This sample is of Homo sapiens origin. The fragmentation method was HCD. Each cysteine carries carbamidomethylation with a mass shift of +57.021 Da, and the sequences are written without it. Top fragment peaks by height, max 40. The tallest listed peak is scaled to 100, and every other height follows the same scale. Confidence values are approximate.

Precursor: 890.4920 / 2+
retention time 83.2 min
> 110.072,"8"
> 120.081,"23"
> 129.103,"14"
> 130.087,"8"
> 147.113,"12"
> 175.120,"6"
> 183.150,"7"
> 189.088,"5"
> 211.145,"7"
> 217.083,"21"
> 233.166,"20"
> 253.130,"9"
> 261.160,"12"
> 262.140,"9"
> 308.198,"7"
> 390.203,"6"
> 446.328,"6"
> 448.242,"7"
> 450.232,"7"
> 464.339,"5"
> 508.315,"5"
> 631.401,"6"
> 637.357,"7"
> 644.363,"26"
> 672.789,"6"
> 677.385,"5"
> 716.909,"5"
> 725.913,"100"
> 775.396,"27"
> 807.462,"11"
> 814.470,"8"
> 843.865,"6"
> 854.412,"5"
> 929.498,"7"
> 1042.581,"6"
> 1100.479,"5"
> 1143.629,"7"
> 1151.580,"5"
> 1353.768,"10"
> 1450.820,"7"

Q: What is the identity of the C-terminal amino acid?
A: Lysine, symbol K.

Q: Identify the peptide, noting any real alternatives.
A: SELPPLTIDGIPVSVDK (near certain)

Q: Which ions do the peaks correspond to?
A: y1 (147.113), y2 (262.140), y4 (448.242), y6 (644.363), y8 (814.470), y9 (929.498), y10 (1042.581), y11 (1143.629), y13 (1353.768), y13^2+ (677.385), y14 (1450.820), y14^2+ (725.913), b2 (217.083), b6 (637.357), y1-H2O (129.103), y1-NH3 (130.087), y14-H2O^2+ (716.909), a2 (189.088), int. LP-CO (183.150), int. LP (211.145), int. LPP (308.198)